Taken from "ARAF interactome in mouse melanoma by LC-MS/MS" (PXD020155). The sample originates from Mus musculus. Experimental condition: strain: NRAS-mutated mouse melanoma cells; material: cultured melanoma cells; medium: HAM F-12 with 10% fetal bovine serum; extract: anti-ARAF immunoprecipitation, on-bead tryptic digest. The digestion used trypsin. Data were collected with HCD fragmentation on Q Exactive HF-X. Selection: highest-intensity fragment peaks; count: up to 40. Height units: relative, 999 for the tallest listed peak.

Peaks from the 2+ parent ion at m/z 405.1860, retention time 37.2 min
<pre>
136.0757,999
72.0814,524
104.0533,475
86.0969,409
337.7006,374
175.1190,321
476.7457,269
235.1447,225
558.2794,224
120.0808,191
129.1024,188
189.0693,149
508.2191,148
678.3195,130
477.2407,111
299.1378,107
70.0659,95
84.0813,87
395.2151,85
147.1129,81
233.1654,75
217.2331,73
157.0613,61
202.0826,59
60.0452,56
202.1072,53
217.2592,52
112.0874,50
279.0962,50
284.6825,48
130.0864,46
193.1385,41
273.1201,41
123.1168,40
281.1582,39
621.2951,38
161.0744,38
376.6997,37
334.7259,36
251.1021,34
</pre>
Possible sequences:
* MGLSMDR (95%)
Modifications: none
Calculated monoisotopic mass: 808.3571 Da
Precursor mass error: +0.4 ppm
Explained intensity: 29%
Bond coverage: 4 of 6
Precursor neutral mass: 808.357 Da
Residues whose order the peaks leave open: S4-D6
Annotation: 175.12: y1, 508.22: y4, 678.32: y6, 189.07: b2, 273.12: y2-NH3, 161.07: a2, 60.05: S immonium, 86.10: L/I immonium, 104.05: M immonium, 112.09: R-NH3 immonium